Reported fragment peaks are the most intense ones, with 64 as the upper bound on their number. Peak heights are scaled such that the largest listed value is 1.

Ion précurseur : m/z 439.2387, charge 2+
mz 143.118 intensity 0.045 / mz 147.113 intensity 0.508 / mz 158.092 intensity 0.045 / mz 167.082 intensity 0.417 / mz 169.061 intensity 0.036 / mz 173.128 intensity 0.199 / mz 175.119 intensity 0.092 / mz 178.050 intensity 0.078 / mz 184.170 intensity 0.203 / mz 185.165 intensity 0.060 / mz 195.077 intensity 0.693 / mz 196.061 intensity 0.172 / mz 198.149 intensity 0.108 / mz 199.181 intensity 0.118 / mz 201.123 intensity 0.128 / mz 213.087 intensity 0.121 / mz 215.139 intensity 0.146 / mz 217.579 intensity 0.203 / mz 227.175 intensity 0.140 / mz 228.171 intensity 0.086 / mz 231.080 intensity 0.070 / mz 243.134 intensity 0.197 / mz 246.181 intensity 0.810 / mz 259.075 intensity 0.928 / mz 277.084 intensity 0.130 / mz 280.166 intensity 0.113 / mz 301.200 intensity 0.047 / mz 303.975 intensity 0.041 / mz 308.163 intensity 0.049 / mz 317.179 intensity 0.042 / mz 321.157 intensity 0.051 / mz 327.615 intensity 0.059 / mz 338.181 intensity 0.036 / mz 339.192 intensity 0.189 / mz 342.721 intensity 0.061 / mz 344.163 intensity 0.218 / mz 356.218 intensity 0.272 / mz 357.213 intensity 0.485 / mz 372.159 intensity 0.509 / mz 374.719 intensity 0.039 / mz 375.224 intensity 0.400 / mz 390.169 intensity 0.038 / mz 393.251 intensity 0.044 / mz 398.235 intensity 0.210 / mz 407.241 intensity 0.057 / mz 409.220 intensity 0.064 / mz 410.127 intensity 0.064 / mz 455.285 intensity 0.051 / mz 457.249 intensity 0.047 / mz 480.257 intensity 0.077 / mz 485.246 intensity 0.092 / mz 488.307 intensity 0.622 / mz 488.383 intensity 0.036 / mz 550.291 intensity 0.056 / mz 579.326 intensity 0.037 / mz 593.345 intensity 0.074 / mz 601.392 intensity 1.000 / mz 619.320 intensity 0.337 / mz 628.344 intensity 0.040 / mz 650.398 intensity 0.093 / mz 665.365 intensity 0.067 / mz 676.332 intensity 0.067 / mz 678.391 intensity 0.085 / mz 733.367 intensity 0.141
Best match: EM[Oxidation]LLEVK (99%)
Mods: oxidation on M2
Error: +0.2 ppm
Protein match: hexokinase (HK1, A0A3Q1M0F0)
Protein positions: 560-566
Neutral mass: 876.463 Da
Residues whose order the peaks leave open: none
Ions assigned: [(147.113, "y1"), (246.181, "y2"), (375.224, "y3"), (488.307, "y4"), (601.392, "y5"), (301.200, "y5²⁺"), (374.719, "y6²⁺"), (277.084, "b2"), (390.169, "b3"), (228.171, "y2-H2O"), (357.213, "y3-H2O"), (342.721, "y6-CH4SO²⁺"), (213.087, "b2-CH4SO"), (259.075, "b2-H2O"), (372.159, "b3-H2O"), (485.246, "b4-H2O"), (407.241, "parent-CH4SO²⁺"), (199.181, "internal LL-CO"), (215.139, "internal LE-CO"), (227.175, "internal LL"), (243.134, "internal LE"), (356.218, "internal LLE"), (455.285, "internal LLEV")]

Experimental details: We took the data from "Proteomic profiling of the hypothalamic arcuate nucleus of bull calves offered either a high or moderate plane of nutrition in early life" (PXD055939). The sample analysed here came from Bos taurus. Sample details: material: hypothalamic arcuate nucleus. Protein digestion was performed with trypsin. The instrument was Q Exactive HF, and the fragmentation method was HCD.